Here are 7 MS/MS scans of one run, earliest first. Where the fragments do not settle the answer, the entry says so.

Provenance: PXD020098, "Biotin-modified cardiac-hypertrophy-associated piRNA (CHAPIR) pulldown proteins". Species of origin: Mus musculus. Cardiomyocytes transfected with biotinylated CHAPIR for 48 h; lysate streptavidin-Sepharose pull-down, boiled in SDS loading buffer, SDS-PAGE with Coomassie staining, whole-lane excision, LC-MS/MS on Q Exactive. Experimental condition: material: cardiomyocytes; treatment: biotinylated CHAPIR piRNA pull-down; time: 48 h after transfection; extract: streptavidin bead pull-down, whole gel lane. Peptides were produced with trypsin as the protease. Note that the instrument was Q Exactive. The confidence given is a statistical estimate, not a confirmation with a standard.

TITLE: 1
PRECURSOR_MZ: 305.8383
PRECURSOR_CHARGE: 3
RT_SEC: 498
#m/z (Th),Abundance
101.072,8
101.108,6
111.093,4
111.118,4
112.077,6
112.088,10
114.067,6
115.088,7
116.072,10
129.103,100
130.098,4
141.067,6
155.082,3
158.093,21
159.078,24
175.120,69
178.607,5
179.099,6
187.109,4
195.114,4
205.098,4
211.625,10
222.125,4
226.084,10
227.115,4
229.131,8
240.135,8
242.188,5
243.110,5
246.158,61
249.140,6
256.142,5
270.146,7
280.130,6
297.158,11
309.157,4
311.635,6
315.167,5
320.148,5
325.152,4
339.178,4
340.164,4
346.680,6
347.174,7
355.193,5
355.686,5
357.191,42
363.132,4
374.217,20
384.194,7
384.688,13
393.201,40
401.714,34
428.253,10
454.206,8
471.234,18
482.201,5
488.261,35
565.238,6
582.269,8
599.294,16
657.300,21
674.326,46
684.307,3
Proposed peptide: LKE[Carbamidomethyl]NQAR, probability 0.75
Fragment matches:
- imm Q, 101.07
- imm K, 101.11
- imm R-NH3, 112.09
- y1-NH3, 158.09
- y1, 175.12
- y3-NH3^2+, 179.10
- y2-NH3, 229.13
- b2, 242.19
- internal NQ, 243.11
- y2, 246.16
- internal KE[Carbamidomethyl]-H2O, 297.16
- internal KE[Carbamidomethyl], 315.17
- y3-NH3, 357.19
- y3, 374.22
- y6-NH3^2+, 393.20
- y6^2+, 401.71
- b3, 428.25
- y4-NH3, 471.23
- y4, 488.26
- y5-NH3, 657.30
- y5, 674.33

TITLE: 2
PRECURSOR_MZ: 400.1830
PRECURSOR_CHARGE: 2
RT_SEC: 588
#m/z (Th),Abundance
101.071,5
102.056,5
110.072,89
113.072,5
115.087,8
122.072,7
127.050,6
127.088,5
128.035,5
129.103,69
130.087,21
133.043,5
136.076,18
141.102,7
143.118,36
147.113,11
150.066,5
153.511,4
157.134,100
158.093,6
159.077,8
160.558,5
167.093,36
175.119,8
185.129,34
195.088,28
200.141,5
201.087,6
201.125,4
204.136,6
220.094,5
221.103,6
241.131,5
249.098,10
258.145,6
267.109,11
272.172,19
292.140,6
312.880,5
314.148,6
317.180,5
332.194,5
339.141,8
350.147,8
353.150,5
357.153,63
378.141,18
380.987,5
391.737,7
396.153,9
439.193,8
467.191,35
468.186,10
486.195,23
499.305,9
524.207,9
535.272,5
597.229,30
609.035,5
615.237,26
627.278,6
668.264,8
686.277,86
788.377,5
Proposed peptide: LAEEH[Carbamidomethyl]GS, probability 0.70
Fragment matches:
- imm E, 102.06
- imm H, 110.07
- a2, 157.13
- b2, 185.13
- internal AE, 201.09
- y3-H2O, 339.14
- y3, 357.15
- y4-H2O, 468.19
- y4, 486.20
- y5-H2O, 597.23
- y5, 615.24
- y6-H2O, 668.26
- y6, 686.28

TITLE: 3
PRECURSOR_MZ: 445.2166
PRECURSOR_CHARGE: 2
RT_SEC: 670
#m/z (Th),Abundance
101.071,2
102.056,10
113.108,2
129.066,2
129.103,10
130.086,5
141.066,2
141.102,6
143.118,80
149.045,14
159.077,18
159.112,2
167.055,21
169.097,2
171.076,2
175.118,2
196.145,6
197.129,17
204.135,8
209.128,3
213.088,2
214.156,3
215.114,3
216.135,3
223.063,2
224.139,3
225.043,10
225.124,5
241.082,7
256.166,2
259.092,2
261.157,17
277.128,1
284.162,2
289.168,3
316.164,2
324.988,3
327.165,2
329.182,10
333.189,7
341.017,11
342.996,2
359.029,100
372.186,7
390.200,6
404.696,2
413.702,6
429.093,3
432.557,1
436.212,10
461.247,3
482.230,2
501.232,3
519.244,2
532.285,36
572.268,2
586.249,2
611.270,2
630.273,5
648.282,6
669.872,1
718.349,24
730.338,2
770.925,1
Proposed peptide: QLEEENK, probability 0.85
PTMs: none; Precursor error: -0.3 ppm; Stretches of unproven order: Q1-L2, N6-K7
Fragment matches:
- a1, 101.07
- imm E, 102.06
- y1-H2O, 129.10
- y1-NH3, 130.09
- a2, 214.16
- b2-H2O, 224.14
- b2-NH3, 225.12
- y2, 261.16
- y3-H2O, 372.19
- y3, 390.20
- p-H2O^2+, 436.21
- b4-H2O, 482.23
- y4-H2O, 501.23
- y4, 519.24
- b5-H2O, 611.27
- y5-H2O, 630.27
- y5, 648.28

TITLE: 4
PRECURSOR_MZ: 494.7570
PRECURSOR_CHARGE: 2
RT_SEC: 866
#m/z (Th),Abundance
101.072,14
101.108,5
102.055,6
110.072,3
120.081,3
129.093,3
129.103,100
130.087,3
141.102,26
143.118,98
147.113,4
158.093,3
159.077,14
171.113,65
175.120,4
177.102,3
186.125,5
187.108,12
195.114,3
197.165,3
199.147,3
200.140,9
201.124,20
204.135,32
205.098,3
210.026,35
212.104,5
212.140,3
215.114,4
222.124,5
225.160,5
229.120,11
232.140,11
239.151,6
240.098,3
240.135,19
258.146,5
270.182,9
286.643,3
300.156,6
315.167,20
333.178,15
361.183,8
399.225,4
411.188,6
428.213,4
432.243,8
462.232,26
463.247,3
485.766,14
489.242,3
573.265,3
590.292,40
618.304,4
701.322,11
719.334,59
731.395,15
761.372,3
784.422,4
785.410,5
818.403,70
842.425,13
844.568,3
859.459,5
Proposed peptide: AVVEQTE[Carbamidomethyl]R, probability 0.65
Fragment matches:
- imm Q, 101.07
- imm E, 102.06
- a2, 143.12
- y1-NH3, 158.09
- b2, 171.11
- y1, 175.12
- internal VV, 199.15
- internal VE-CO, 201.12
- internal VE, 229.12
- b3, 270.18
- y4-H2O^2+, 286.64
- y2, 361.18
- b4, 399.23
- y3, 462.23
- y4-NH3, 573.27
- y4, 590.29
- y5-H2O, 701.32
- y5, 719.33
- y6, 818.40

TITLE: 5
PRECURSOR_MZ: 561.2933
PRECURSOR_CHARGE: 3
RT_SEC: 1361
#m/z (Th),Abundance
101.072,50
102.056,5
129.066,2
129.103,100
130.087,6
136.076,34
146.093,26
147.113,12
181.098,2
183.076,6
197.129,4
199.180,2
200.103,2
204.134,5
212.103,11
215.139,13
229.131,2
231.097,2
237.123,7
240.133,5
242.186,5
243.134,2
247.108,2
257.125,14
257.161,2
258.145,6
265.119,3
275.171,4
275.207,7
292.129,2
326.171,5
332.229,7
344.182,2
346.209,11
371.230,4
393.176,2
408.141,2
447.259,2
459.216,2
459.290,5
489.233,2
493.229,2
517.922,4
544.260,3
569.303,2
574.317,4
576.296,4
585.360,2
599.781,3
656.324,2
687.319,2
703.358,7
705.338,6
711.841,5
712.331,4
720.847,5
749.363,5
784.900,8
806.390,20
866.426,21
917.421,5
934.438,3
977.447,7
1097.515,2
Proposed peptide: IKELTYQTEED[Carbamidomethyl]KK, probability 0.55; IKELTYQTEEDK[Carbamidomethyl]K, probability 0.15
Same sequence; the site is what is uncertain.
Fragment matches, taking the likeliest candidate:
- imm Q, 101.07
- imm E, 102.06
- y1-H2O, 129.10
- y1-NH3, 130.09
- imm Y, 136.08
- y1, 147.11
- b2, 242.19
- y2, 275.21
- internal ELT-H2O, 326.17
- internal ELT, 344.18
- b3, 371.23
- internal TYQ, 393.18
- y3, 447.26
- y7-NH3^2+, 459.22
- y4, 576.30
- b5, 585.36
- y9^2+, 599.78
- y10^2+, 656.32
- y5, 705.34
- y11-H2O^2+, 711.84
- y11-NH3^2+, 712.33
- y11^2+, 720.85
- y12^2+, 784.90
- y6, 806.39
- y7-NH3, 917.42
- y7, 934.44
- y8, 1097.52

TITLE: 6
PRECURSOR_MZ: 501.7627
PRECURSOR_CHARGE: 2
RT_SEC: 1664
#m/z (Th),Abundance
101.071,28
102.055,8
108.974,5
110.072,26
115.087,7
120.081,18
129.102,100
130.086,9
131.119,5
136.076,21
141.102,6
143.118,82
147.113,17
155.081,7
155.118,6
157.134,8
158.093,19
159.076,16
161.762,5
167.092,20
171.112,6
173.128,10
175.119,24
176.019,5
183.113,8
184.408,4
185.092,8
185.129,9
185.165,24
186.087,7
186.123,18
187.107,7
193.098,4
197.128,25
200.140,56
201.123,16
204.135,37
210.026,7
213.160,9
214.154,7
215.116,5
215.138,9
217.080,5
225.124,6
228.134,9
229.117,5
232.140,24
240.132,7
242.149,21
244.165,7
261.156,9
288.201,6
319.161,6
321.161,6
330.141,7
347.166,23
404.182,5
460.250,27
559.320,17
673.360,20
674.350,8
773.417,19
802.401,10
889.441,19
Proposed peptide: LSENVID[Carbamidomethyl]R, probability 0.75
Fragment matches:
- imm E, 102.06
- y1-NH3, 158.09
- a2, 173.13
- y1, 175.12
- b2-H2O, 183.11
- b2, 201.12
- y2-NH3, 330.14
- y2, 347.17
- y3, 460.25
- y4, 559.32
- y5, 673.36
- y6, 802.40
- y7, 889.44

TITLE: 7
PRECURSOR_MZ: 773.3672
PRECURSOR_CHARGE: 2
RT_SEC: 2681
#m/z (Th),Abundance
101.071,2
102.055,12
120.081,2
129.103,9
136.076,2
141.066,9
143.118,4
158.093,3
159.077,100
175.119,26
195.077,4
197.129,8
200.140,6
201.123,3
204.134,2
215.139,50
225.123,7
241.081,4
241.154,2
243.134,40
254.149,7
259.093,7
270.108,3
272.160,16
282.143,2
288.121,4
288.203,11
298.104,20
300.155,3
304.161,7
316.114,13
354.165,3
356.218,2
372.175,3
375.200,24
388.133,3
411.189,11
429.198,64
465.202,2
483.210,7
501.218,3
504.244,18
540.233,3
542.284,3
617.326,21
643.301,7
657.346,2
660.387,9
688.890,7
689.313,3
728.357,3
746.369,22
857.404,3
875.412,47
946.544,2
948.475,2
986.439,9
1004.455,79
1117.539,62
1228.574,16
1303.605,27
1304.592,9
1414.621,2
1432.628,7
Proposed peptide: IEE[Carbamidomethyl]LEEEIEAER, probability 0.35; IEE[Carbamidomethyl]LEEELEAER, probability 0.35
Mass alone cannot separate the I and L versions.
Fragment matches, taking the likeliest candidate:
- imm E, 102.06
- y1-NH3, 158.09
- y1, 175.12
- a2, 215.14
- b2-H2O, 225.12
- internal EE-H2O, 241.08
- b2, 243.13
- internal EE, 259.09
- internal E[Carbamidomethyl]L-CO, 272.16
- internal E[Carbamidomethyl]L-H2O, 282.14
- internal EE[Carbamidomethyl]-CO, 288.12
- internal EE[Carbamidomethyl]-H2O, 298.10
- internal E[Carbamidomethyl]L, 300.16
- y2, 304.16
- internal EE[Carbamidomethyl], 316.11
- internal LEE-H2O, 354.17
- internal LEE, 372.18
- y3, 375.20
- internal EEE, 388.13
- b3-H2O, 411.19
- b3, 429.20
- internal LEEE, 501.22
- y4, 504.24
- b4, 542.28
- y5, 617.33
- y10-H2O^2+, 643.30
- y6-H2O, 728.36
- y6, 746.37
- y7-H2O, 857.40
- y7, 875.41
- y8-H2O, 986.44
- y8, 1004.46
- y9, 1117.54
- y10, 1303.61